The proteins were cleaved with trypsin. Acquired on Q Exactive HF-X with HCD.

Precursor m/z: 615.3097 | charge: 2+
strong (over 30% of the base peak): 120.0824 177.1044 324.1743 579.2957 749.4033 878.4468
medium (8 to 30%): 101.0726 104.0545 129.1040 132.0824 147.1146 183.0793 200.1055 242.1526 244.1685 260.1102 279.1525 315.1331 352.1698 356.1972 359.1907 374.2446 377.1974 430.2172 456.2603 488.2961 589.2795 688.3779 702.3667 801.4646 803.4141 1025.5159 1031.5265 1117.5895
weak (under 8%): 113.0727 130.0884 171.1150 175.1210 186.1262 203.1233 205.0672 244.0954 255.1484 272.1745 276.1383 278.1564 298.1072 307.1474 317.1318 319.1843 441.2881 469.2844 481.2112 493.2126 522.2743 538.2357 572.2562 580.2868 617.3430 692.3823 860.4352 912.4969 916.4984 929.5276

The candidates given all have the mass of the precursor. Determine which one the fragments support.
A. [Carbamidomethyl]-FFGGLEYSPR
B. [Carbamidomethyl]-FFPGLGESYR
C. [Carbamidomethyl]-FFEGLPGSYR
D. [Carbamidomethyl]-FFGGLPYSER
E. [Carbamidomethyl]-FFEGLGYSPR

Final answer: E, [Carbamidomethyl]-FFEGLGYSPR.

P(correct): 0.85
Matched peaks:
120.0824 Imm-F
171.1150 internal GL
175.1210 y1
177.1044 a1
255.1484 y2-NH3
272.1745 y2
324.1743 a2
352.1698 b2
481.2112 b3
522.2743 y4
538.2357 b4
579.2957 y5
692.3823 y6
749.4033 y7
860.4352 y8-H2O
878.4468 y8
1025.5159 y9